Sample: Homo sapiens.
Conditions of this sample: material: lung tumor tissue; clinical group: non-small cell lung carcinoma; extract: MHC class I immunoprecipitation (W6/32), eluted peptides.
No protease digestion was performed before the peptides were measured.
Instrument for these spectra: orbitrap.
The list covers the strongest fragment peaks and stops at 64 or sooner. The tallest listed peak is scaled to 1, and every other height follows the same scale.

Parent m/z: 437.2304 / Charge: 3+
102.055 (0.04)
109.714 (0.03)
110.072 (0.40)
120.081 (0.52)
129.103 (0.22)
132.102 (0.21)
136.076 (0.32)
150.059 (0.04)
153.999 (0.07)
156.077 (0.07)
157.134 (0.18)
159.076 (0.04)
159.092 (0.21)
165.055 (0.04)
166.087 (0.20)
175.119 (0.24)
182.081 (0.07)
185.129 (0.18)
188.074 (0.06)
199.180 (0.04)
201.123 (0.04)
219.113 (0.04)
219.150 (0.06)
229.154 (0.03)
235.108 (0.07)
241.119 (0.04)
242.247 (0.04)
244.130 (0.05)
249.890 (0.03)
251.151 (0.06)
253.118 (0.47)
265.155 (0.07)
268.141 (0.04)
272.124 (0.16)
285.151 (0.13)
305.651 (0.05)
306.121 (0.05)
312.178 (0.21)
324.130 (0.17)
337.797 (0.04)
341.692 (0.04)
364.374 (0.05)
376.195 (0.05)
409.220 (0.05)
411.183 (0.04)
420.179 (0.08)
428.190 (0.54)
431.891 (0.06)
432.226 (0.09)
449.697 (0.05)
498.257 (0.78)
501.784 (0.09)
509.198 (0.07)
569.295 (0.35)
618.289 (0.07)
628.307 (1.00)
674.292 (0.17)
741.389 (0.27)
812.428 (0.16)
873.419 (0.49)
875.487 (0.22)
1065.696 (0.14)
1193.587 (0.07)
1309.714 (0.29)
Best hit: QRVEDLAWHR (99%)
PTMs: none; Elemental formula: C57H88N20O16; Calculated monoisotopic mass: 1308.6687 Da; Mass error: +0.5 ppm; Matched intensity: 39%; Bond coverage: 5 of 9; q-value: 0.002; Protein: LIM and cysteine-rich domains protein 1 (LMCD1, Q9NZU5); Taxon: Homo sapiens
Assignments: {"102.055": "imm(E)", "110.072": "imm(H)", "159.092": "imm(W)", "175.119": "y1", "241.119": "y3-NH3²⁺", "268.141": "b2-NH3", "285.151": "y4²⁺", "305.651": "b5-H2O²⁺", "312.178": "y2", "341.692": "y5²⁺", "498.257": "y3", "569.295": "y4", "628.307": "b5", "741.389": "b6", "812.428": "b7"}